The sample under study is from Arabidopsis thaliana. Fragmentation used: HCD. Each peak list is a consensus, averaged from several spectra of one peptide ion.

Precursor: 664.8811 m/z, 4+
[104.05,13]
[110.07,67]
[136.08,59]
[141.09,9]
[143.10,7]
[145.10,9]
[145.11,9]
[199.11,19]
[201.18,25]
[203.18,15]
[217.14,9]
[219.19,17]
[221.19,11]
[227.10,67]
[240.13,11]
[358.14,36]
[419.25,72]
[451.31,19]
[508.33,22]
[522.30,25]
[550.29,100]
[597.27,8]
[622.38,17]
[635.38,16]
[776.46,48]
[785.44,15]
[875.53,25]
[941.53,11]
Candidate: [+304.2054]-NMIIVPEMIGSIIGVYNGK[+304.2054]
Probability: 0.99
Mods: an iTRAQ 8-plex tag on the N-terminus and an iTRAQ 8-plex tag on K19 | Theoretical neutral mass: 2655.4953 Da
Ions assigned:
[104.05,13] imm. M
[110.07,67] ?
[136.08,59] imm. Y
[141.09,9] ?
[143.10,7] ?
[145.10,9] ?
[145.11,9] ?
[199.11,19] int(PE-CO)
[201.18,25] ?
[203.18,15] ?
[217.14,9] ?
[219.19,17] ?
[221.19,11] ?
[227.10,67] int(PE)
[240.13,11] ?
[358.14,36] int(PEM)
[419.25,72] b1
[451.31,19] y1
[508.33,22] y2
[522.30,25] a2
[550.29,100] b2
[597.27,8] ?
[622.38,17] y3
[635.38,16] a3
[776.46,48] b4
[785.44,15] y4
[875.53,25] b5
[941.53,11] y6